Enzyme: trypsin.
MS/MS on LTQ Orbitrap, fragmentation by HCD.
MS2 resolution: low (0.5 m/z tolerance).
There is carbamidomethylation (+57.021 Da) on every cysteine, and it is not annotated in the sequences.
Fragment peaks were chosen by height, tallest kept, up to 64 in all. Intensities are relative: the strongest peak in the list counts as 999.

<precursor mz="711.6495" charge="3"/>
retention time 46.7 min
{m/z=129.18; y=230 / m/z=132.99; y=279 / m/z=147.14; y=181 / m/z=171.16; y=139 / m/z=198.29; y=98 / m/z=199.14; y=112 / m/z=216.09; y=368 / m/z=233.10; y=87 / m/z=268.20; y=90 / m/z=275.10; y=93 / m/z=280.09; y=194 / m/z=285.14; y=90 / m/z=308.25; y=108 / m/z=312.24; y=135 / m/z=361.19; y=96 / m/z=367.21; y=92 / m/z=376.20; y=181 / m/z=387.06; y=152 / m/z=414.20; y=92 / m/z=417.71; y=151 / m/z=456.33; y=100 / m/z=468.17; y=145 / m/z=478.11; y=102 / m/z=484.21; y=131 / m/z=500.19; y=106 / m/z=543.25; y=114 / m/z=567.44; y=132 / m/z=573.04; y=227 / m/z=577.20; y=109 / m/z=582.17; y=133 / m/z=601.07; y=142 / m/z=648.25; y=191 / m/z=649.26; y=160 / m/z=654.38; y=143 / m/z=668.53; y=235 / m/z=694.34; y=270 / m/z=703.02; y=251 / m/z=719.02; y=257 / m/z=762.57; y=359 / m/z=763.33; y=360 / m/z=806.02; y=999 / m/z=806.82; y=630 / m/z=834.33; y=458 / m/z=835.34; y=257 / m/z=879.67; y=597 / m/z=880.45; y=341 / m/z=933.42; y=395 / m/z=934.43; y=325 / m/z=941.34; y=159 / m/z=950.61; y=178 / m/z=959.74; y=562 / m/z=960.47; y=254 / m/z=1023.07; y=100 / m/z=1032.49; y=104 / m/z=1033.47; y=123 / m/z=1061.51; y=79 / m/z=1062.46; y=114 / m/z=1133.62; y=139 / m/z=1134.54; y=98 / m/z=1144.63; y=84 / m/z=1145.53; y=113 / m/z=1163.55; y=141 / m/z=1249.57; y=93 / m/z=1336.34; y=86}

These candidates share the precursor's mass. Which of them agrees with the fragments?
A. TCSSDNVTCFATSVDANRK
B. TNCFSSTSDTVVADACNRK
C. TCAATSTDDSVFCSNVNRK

(B)
Matching the b and y ions to the spectrum gives 2 for A, 18 for B and 2 for C.

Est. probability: 99%
Fragment annotation: 806.02 (y15(2+)), 879.67 (y16(2+)), 959.74 (y17(2+)), 834.33 (y7), 933.42 (y8), 216.09 (b2), 763.33 (y6), 762.57 (y14(2+)), 719.02 (y13(2+)), 835.34 (y7 iso1), 668.53 (y12(2+)), 648.25 (y5), 147.14 (y1), 376.20 (b3), 417.71 (y7(2+)), 601.07 (b11(2+)), 1133.62 (y10), 582.17 (a5), 567.44 (y10(2+)), 199.14 (b2-NH3), 577.20 (y4), 1032.49 (y9), 1134.54 (y10 iso1), 285.14 (y2-H2O)